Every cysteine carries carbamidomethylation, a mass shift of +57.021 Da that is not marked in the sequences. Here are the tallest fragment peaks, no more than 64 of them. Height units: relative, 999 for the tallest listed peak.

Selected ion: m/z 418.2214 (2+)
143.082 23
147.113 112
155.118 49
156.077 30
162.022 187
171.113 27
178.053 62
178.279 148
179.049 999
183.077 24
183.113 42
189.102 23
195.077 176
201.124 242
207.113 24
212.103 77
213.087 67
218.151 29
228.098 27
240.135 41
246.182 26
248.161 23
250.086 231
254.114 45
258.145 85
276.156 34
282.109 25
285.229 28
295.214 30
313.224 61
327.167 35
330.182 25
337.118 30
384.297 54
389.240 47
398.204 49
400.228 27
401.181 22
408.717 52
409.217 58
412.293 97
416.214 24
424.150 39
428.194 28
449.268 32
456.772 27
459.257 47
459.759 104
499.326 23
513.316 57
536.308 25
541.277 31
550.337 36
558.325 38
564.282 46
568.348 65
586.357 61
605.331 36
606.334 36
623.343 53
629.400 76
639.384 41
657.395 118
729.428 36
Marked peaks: 171.113 [int. AV] | 179.049 [y1+] | 240.135 [int. AVS-H2O] | 250.086 [y2+] | 258.145 [int. AVS] | 285.229 [a3+] | 295.214 [b3-H2O+] | 313.224 [b3+] | 337.118 [y3+] | 384.297 [a4+] | 409.217 [precursor-H2O++] | 412.293 [b4+] | 424.150 [y4+] | 499.326 [b5+] | 568.348 [b6-H2O+] | 586.357 [b6+] | 629.400 [a7+] | 639.384 [b7-H2O+] | 657.395 [b7+]
Best match: KLAVSSAC (confidence 99%)
PTMs: only the fixed ones | Chemical formula: C34H62N10O12S | Calculated monoisotopic mass: 834.4269 Da | Precursor mass error: +1.6 ppm | Share of listed intensity explained: 47% | Bond coverage: 5 of 7 | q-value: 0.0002 | From protein: Protein transport protein Sec23B (SEC23B, Q15437) | Residues: 760-767 | Taxon: Homo sapiens

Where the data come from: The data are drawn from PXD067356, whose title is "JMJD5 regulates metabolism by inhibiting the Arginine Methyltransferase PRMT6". The study's record names Homo sapiens and Mus musculus. The study asks how the dioxygenase JMJD5 acts on its targets and identifies arginine hydroxylation of ISY1, which then inhibits PRMT6. These runs analyse ISY1 in the presence of wild-type or catalytically dead JMJD5, in triplicate, presumably to detect the JMJD5-dependent hydroxylation. Recorded for this sample: genotype: JMJD5 catalytically dead mutant. Digestion protease: trypsin. Precursors were fragmented using HCD; instrument: Orbitrap Fusion Lumos.